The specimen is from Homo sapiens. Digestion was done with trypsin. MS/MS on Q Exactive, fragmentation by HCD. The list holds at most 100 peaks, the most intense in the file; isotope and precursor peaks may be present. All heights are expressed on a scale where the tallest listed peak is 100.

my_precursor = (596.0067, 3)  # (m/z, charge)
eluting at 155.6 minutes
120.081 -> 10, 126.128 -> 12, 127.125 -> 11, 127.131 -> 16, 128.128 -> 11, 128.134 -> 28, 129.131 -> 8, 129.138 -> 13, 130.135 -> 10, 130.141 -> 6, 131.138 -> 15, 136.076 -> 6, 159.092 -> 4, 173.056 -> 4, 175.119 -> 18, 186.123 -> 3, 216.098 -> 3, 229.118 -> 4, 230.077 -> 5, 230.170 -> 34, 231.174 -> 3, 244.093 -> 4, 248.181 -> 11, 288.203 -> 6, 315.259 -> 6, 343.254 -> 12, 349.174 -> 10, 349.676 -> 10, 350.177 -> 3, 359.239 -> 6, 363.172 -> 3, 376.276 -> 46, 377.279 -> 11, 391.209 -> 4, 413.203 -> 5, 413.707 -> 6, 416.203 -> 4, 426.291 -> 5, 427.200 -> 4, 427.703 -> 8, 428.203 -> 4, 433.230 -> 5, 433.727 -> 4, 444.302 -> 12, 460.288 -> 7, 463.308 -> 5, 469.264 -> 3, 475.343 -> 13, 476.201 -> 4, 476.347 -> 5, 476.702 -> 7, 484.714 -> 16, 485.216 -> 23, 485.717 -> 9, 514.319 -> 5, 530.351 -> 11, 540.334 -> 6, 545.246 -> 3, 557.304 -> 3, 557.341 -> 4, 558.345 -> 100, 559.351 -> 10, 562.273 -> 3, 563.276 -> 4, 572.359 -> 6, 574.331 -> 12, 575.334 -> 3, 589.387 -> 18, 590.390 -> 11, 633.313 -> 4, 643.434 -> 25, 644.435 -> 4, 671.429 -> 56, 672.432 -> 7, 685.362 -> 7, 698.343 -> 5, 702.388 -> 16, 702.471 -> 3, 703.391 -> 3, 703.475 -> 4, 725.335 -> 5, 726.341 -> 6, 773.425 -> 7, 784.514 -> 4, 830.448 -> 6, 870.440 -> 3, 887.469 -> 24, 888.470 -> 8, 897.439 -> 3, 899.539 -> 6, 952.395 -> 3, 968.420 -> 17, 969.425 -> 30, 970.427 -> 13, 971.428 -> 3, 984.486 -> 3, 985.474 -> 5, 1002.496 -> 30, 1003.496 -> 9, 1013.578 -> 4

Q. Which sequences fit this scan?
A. [TMT6plex]-LTNILDGGAQNTALR (almost certain, 99%)

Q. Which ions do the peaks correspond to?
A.
b3+ 558.345
b4+ 671.429
whole tag 230.170
y10+ 1002.496
tag reporter 128.134
a4+ 643.434
y9+ 887.469
y1+ 175.119
tag reporter 127.131
y6+ 702.388
tag reporter 131.138
tag reporter 129.138
y5+ 574.331
b1+ 343.254
b2+ 444.302
tag reporter 126.128
tag reporter 127.125
a3+ 530.351
tag reporter 128.128
b3+ M+1 559.351
tag reporter 130.135
y10+ M+1 1003.496
tag reporter 129.131
y9+ M+1 888.470
y7+ 773.425
y4+ 460.288
b4+ M+1 672.432
y6-NH3+ 685.362
tag reporter 130.141
b3-H2O+ 540.334
y3+ 359.239
y8+ 830.448
a1+ 315.259
b6+ 899.539
y2+ 288.203
b2-H2O+ 426.291
internal DGG 230.077
y10-NH3+ 985.474
b5+ 784.514
a4+ M+1 644.435
internal LD 229.118
b8+ 1013.578
internal DG 173.056
y9-NH3+ 870.440
y10-H2O+ 984.486
y6+ M+1 703.391
y5-NH3+ 557.304
internal TN 216.098
y5+ M+1 575.334
whole tag M+1 231.174